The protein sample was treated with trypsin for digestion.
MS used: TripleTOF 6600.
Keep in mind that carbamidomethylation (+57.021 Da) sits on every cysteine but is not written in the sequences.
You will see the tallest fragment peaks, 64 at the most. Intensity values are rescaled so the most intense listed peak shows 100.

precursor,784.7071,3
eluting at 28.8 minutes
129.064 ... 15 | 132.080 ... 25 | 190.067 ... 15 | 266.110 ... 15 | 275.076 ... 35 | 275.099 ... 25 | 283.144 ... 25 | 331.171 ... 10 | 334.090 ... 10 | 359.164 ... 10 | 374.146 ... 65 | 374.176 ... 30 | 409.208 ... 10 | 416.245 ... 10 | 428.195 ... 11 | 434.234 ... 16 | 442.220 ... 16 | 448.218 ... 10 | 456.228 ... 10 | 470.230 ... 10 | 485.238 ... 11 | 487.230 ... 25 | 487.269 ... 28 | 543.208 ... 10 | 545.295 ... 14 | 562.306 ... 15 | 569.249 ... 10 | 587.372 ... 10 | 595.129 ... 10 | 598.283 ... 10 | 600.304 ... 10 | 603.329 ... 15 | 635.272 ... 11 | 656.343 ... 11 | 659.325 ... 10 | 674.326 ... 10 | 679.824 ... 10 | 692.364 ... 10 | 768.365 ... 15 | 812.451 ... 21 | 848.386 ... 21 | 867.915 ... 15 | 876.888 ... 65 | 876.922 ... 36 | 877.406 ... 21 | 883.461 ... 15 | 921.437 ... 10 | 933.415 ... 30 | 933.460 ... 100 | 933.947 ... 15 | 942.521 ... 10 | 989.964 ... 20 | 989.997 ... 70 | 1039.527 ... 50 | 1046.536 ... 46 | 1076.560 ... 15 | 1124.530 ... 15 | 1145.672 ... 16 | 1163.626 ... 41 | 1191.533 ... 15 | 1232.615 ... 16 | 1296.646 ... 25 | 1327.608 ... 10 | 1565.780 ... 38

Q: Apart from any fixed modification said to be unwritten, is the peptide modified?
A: The answer is no.

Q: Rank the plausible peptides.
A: NCVIIGCSTDSVYAHLQWTK - near certain

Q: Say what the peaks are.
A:
- 275.08: b2
- 374.15: b3
- 416.25: y3-H2O
- 434.23: y3
- 487.23: b4
- 562.31: y4
- 600.30: b5
- 674.33: y11^2+
- 768.37: y13^2+
- 812.45: y6
- 848.39: y14^2+
- 867.92: y15-H2O^2+
- 876.89: y15^2+
- 883.46: y7
- 933.46: y16^2+
- 933.95: y16^2+ isotope
- 990.00: y17^2+
- 1039.53: y18^2+
- 1046.54: y8
- 1232.62: y10

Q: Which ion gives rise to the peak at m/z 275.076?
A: The ion b2 gives the peak at m/z 275.076; it corresponds to the first 2 residues (NC), charge 1+.

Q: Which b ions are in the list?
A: b2, b3, b4 and b5.

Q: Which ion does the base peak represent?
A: m/z 933.460 = y16^2+; the last 16 residues (IGCSTDSVYAHLQWTK), charge 2+.